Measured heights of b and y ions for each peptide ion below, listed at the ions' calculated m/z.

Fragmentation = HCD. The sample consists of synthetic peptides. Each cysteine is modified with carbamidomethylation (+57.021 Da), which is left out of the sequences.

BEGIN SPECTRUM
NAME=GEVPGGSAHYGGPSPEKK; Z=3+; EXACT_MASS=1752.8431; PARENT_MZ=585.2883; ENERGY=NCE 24
147.113  1 = y(1); 187.071  15 = b(2);
275.208  1 = y(2); 286.140  10 = b(3);
343.198  1 = y(6)^2; 383.193  1 = b(4);
481.751  1 = y(9)^2; 501.303  1 = y(4);
550.280  1 = y(10)^2; 585.799  3 = y(11)^2;
629.315  1 = y(12)^2; 655.305  1 = b(8);
657.826  1 = y(13)^2; 685.388  1 = y(6);
686.336  5 = y(14)^2; 734.863  100 = y(15)^2;
742.409  1 = y(7); 784.397  5 = y(16)^2;
792.363  1 = b(9); 799.431  1 = y(8);
962.494  1 = y(9); 1099.553  1 = y(10)
END SPECTRUM

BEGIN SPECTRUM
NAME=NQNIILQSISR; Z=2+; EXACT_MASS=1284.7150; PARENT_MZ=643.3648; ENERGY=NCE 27
175.119  15 = y(1); 243.109  54 = b(2);
262.151  12 = y(2); 357.152  29 = b(3);
462.267  20 = y(4); 470.236  28 = b(4);
583.320  19 = b(5); 590.326  25 = y(5);
696.404  11 = b(6); 703.410  47 = y(6);
816.494  100 = y(7); 929.578  23 = y(8);
1043.621  50 = y(9)
END SPECTRUM

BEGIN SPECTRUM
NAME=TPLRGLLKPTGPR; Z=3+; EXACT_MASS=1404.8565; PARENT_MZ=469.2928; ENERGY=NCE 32
175.119  4 = y(1); 199.108  3 = b(2);
263.161  1 = b(5)^2; 264.150  45 = y(5)^2;
272.172  1 = y(2); 319.703  2 = b(6)^2;
328.198  4 = y(6)^2; 329.193  10 = y(3);
376.245  1 = b(7)^2; 430.241  22 = y(4);
440.292  3 = b(8)^2; 468.293  2 = b(4);
488.819  3 = b(9)^2; 525.314  1 = b(5);
527.294  100 = y(5); 539.343  1 = b(10)^2;
547.843  1 = y(10)^2; 567.853  1 = b(11)^2;
604.385  5 = y(11)^2; 638.398  13 = b(6);
652.912  8 = y(12)^2; 655.389  5 = y(6);
751.482  30 = b(7); 879.577  15 = b(8);
938.578  1 = y(9)
END SPECTRUM

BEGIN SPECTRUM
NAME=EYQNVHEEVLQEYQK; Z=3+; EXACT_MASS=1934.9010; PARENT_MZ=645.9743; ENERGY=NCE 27
147.113  18 = y(1); 275.171  10 = y(2);
293.113  10 = b(2); 348.172  6 = y(5)^2;
404.714  13 = y(6)^2; 438.235  15 = y(3);
567.277  38 = y(4); 651.820  52 = y(10)^2;
695.336  64 = y(5); 701.354  25 = y(11)^2;
758.376  100 = y(12)^2; 808.420  62 = y(6);
822.405  49 = y(13)^2; 903.936  9 = y(14)^2;
907.488  11 = y(7); 1036.531  10 = y(8);
1128.496  7 = b(9); 1165.573  6 = y(9)
END SPECTRUM

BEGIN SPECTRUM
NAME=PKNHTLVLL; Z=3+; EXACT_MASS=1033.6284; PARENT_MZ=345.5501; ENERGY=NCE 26
132.102  71 = y(1); 226.155  3 = b(2);
245.186  6 = y(2); 289.656  5 = b(5)^2;
346.198  79 = b(6)^2; 395.732  100 = b(7)^2;
452.274  35 = b(8)^2; 477.257  3 = b(4);
578.305  3 = b(5); 691.389  18 = b(6);
790.457  32 = b(7)
END SPECTRUM

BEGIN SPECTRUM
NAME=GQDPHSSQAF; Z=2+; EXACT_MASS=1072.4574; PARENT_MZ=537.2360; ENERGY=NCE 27
166.086  100 = y(1); 186.087  39 = b(2);
237.123  47 = y(2); 301.114  16 = b(3);
355.149  3 = b(7)^2; 365.182  2 = y(3);
419.178  9 = b(8)^2; 452.214  1 = y(4);
454.696  21 = b(9)^2; 508.725  1 = y(9)^2;
535.226  6 = b(5); 539.246  2 = y(5);
622.258  6 = b(6); 676.305  12 = y(6);
709.290  8 = b(7); 773.358  46 = y(7);
837.349  52 = b(8); 888.385  34 = y(8);
908.386  79 = b(9)
END SPECTRUM

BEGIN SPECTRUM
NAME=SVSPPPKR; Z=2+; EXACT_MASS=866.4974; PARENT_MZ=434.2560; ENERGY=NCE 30
175.119  45 = y(1); 187.108  56 = b(2);
249.163  24 = y(4)^2; 274.140  17 = b(3);
297.690  93 = y(5)^2; 341.206  75 = y(6)^2;
400.267  16 = y(3); 497.319  82 = y(4);
594.372  76 = y(5); 681.404  100 = y(6)
END SPECTRUM

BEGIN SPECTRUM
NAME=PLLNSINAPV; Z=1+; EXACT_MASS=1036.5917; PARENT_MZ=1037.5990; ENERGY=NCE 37
211.144  100 = b(2); 215.139  27 = y(2);
286.176  2 = y(3); 324.228  35 = b(3);
438.271  28 = b(4); 525.303  20 = b(5);
638.387  2 = b(6); 752.430  2 = b(7);
823.467  2 = b(8)
END SPECTRUM

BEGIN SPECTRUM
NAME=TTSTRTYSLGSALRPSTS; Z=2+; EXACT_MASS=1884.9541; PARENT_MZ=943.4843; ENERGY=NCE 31
203.103  17 = b(2); 391.182  55 = y(4);
547.283  25 = y(5); 731.405  11 = y(7);
748.397  100 = y(14)^2; 798.921  11 = y(15)^2;
818.437  16 = y(8); 875.458  36 = y(9);
890.963  37 = b(17)^2; 898.427  13 = b(8);
988.542  19 = y(10); 1075.574  31 = y(11);
1226.601  13 = b(12); 1238.638  21 = y(12);
1339.685  41 = y(13)
END SPECTRUM